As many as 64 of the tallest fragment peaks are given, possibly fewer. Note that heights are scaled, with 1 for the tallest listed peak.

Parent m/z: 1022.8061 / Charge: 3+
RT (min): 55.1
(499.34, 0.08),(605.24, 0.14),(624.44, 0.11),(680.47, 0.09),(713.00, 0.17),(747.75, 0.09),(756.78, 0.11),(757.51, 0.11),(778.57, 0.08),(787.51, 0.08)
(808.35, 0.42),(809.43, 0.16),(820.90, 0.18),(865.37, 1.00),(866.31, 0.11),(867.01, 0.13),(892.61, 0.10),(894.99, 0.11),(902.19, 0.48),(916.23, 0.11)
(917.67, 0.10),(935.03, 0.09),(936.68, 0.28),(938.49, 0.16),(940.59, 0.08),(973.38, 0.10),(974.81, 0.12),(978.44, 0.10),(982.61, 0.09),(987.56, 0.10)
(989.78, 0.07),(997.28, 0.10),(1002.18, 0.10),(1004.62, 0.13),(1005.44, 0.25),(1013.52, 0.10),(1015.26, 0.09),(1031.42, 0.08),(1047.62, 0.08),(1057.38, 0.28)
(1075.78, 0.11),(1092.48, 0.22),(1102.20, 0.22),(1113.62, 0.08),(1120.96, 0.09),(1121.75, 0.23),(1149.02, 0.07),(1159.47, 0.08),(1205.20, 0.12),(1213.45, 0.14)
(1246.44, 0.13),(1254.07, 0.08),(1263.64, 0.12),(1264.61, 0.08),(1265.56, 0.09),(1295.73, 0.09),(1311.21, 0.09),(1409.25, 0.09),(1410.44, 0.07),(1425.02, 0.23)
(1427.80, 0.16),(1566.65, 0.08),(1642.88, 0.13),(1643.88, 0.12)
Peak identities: y6 at 624.44, y8 at 808.35, y9 at 865.37, y10 at 936.68, y14 at 1425.02, y14(2+) at 713.00, y15(2+) at 756.78, y18(2+) at 902.19, b9 at 1005.44, b13 at 1427.80, b15(2+) at 778.57, b16 at 1642.88, y25-H2O(2+) at 1254.07, b9-H2O at 987.56, y8+i at 809.43, y9+i at 866.31, b16+i at 1643.88
Sequence: IDVTINDAYDGSYAGSPYDLAGPSGSSFAR
Reliability: strong, 90%
Could also be: none in contention
Precursor error: +2.4 ppm
Matched intensity: 43%
Backbone bonds with an ion: 9 of 29
Measured neutral mass: 3065.396 Da
Residues the ladder does not order: I1-Y9, D10-S12, A14-G15, P17-L20, P23-S24, G25-R30

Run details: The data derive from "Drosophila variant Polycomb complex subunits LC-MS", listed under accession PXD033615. Experimental condition: organism: Drosophila melanogaster; material: embryo nuclear extract; time: 12 to 24 h embryos; treatment: bait Pcl; genotype: BioTAP-tagged transgenic line; method: BioTAP-XL affinity purification. Proteolytic enzyme: trypsin. Fragmentation mode: CID. Low-resolution MS/MS; allow 0.5 m/z on fragment masses.